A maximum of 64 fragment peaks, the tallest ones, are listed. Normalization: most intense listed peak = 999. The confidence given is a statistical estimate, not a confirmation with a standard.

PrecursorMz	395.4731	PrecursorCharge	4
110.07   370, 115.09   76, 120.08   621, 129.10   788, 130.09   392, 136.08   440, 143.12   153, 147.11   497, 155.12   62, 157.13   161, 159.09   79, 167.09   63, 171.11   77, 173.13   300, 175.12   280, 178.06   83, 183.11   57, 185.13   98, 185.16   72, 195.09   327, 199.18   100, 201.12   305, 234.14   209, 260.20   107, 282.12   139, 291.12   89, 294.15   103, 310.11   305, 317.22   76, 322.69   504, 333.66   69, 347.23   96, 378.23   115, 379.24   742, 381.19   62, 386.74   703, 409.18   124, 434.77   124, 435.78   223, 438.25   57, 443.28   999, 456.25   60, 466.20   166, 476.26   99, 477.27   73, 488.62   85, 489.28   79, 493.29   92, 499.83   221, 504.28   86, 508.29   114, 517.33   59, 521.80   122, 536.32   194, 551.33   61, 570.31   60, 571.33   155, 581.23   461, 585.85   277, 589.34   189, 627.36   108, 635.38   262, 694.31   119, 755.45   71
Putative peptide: N(+0.98)GHVGDIIARIERK
Confidence in the match: very high
Mods: deamidation on N1
Molecular formula: C67H115N23O21
Monoisotopic mass: 1577.8638 Da
Matched intensity: 53%
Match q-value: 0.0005
Precursor neutral mass: 1577.863 Da
Assignments: [(110.07, "imm(H)"), (129.10, "y1-18"), (130.09, "y1-17"), (147.11, "y1"), (157.13, "internal IA-28"), (167.09, "internal GH-28"), (185.13, "internal IA"), (195.09, "internal GH"), (282.12, "a3"), (291.12, "b6(2+)"), (294.15, "internal GHV"), (310.11, "b3"), (378.23, "y6-17(2+)"), (381.19, "a4"), (386.74, "y6(2+)"), (409.18, "b4"), (434.77, "y7-17(2+)"), (443.28, "y7(2+)"), (466.20, "b5"), (488.62, "y13(3+)"), (499.83, "y8(2+)"), (581.23, "b6"), (585.85, "y10(2+)"), (635.38, "y11(2+)"), (694.31, "b7"), (755.45, "y6-17")]

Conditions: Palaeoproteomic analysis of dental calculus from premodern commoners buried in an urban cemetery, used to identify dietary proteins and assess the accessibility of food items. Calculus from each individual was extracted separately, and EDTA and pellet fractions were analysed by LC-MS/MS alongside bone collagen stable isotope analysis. Conditions of this sample: organism: Homo sapiens; material: dental calculus (archaeological). Proteins were subjected to digestion with trypsin. Peptides were fragmented with HCD and the spectra were recorded on Q Exactive Plus.